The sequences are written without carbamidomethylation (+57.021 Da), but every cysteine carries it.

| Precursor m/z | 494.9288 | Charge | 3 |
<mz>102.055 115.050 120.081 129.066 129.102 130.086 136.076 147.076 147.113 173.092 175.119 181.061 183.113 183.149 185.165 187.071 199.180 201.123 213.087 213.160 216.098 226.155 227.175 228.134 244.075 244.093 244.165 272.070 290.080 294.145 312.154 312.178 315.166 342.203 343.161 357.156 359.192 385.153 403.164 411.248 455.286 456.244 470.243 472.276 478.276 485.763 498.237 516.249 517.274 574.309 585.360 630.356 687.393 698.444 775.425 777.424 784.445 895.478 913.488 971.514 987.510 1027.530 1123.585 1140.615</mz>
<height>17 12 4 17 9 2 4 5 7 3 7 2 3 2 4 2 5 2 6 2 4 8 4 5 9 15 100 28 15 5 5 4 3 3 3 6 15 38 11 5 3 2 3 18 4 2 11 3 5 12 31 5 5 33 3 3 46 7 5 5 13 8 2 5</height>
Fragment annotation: 784.445: y6, 102.055: Imm-E, 244.093: b3, 574.309: y4, 115.050: b2, 1027.530: y8, 895.478: y7-H2O, 175.119: y1, 913.488: y7, 687.393: y5, 1140.615: y9, 411.248: y3, 312.178: y2, 136.076: Imm-Y, 216.098: a3, 342.203: int EVL, 315.166: a4, 343.161: b4, 1123.585: y9-NH3, 456.244: b5
Candidate peptides:
* GGEVLNEPLYVHR	99%
Formula: C66H103N19O20
Theoretical neutral mass: 1481.7627 Da
Explained intensity: 26%
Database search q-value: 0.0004
Protein: FHA domain-containing protein DDL isoform X1 (LOC104245935, A0A1U7YA21)
Protein positions: 418-430

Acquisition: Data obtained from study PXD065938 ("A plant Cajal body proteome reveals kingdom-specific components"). The sample was prepared from Nicotiana benthamiana. The sample: material: leaf nuclear fractions and isolated Cajal bodies; extract: fluorescence-activated sorted nuclei and particles, crosslink reversed; method: label-free, Orbitrap Exploris 480, top20 HCD; pooled peak list. The protein sample was treated with trypsin for digestion. Fragments with a clear isotope pattern were recalculated as singly charged ions.